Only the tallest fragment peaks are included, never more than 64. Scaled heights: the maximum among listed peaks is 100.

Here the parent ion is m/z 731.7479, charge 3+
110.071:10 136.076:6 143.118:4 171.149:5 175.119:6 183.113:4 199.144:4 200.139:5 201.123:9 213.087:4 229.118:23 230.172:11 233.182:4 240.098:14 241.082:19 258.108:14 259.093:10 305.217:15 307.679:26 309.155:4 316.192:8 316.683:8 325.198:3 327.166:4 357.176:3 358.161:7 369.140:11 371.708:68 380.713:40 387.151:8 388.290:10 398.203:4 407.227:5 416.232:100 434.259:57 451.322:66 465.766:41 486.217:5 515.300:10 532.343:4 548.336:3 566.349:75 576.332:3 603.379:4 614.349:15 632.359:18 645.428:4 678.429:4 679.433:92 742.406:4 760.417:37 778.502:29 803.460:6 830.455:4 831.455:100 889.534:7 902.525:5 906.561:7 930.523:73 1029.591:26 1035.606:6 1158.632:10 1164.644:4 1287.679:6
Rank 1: (+304.21)-EPTQAVVEEQVLDK(+304.21)
Match confidence: 99%
Elemental formula: C84[13C]14H163N19[15N]4O32 | Theoretical neutral mass: 2192.2186 Da | Error: +1.5 ppm | Matched intensity: 67% | Source protein: Band 4.1-like protein 2 (EPB41L2, O43491) | Residues: 101-114 | Neutral mass: 2192.222 Da | Order not shown by the fragments: P2-T3
Ions assigned:
y1+ 451.322
y2+ 566.349
y3+ 679.433
y4+ 778.502
y5+ 906.561
y6+ 1035.606
y7+ 1164.644
b1+ 434.259
b3+ 632.359
b4+ 760.417
b5+ 831.455
b6+ 930.523
b7+ 1029.591
b8+ 1158.632
b9+ 1287.679
y2-H2O+ 548.336
y5-NH3+ 889.534
b3-H2O+ 614.349
b4-H2O+ 742.406
a5+ 803.460
a6+ 902.525
internal VV-CO 171.149
internal VV 199.144
internal VE-CO 201.123
internal VE 229.118
internal EQ-H2O 240.098
internal EE-H2O 241.082
internal EQ 258.108
internal EE 259.093
internal PTQ-H2O 309.155
internal PTQ 327.166
internal EQV 357.176
internal VEE 358.161
internal EEQ-H2O 369.140
internal EEQ 387.151
internal PTQA 398.203
internal VEEQ 486.217
tag ion 305.217

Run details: Sample origin: Homo sapiens. Sample conditions: material: cells. The digest was prepared with trypsin. Fragmentation mode: HCD.